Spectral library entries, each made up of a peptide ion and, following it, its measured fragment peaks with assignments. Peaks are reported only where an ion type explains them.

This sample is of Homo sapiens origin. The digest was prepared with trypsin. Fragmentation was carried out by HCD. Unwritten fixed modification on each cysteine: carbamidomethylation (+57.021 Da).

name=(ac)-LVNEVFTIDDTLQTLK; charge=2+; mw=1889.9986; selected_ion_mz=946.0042
m/e, Abundance, assignment
101.072, 236, imm Q
120.081, 1000, imm F
128.107, 854, a1
129.102, 476, y1-H2O
130.087, 200, y1-NH3
147.113, 412, y1
187.144, 148, internal TI-CO
197.129, 373, internal TI-H2O
212.103, 127, internal QT-H2O
215.139, 164, internal TI
216.099, 235, internal NE-CO
226.082, 277, internal NE-H2O
227.176, 823, a2
230.114, 114, internal QT
237.161, 360, b2-H2O
244.093, 685, internal NE
255.171, 402, b2
325.150, 181, internal VNE-H2O
343.162, 473, internal VNE
343.233, 374, y3-H2O
361.245, 207, y3
369.215, 513, b3
445.196, 140, internal TIDD
470.261, 157, a4
471.292, 104, y4-H2O
489.303, 130, y4
498.257, 838, b4
703.436, 149, y6
818.455, 117, y7
933.486, 315, y8
1046.568, 172, y9
1147.625, 225, y10
1294.691, 358, y11
END
Estimated confidence: 99%

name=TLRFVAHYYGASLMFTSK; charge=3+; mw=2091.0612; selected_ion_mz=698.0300
m/e, Abundance, assignment
110.073, 412, imm H
120.082, 210, imm F
129.104, 140, y1-H2O
130.087, 52, y1-NH3
136.077, 525, imm Y
147.114, 134, y1
187.145, 45, a2
201.125, 49, internal SL
216.136, 50, y2-H2O
234.147, 186, y2
249.125, 53, internal FT
335.195, 137, y3
413.244, 1000, b7 2+
482.266, 126, y4
494.776, 591, b8 2+
576.308, 167, b9 2+
589.387, 32, a5
604.819, 155, b10 2+
613.306, 118, y5
617.382, 77, b5
640.336, 173, b11 2+
660.424, 76, a6
674.849, 226, b12-H2O 2+
683.855, 226, b12 2+
688.420, 659, b6
692.032, 53, precursor-H2O 3+
692.365, 94, precursor-NH3 3+
702.842, 45, y12 2+
726.397, 124, y6
731.391, 244, b13-H2O 2+
740.395, 169, b13 2+
797.480, 53, a7
805.918, 121, b14 2+
813.426, 142, y7
825.482, 526, b7
879.455, 54, b15 2+
879.951, 75, b15 2+ isotope
884.460, 95, y8
920.973, 34, b16-H2O 2+
921.475, 43, b16-H2O 2+ isotope
923.466, 42, y9-H2O
941.483, 567, y9
988.543, 61, b8
1086.538, 33, y10-H2O
1104.549, 504, y10
1267.611, 152, y11
END
Estimated confidence: 90%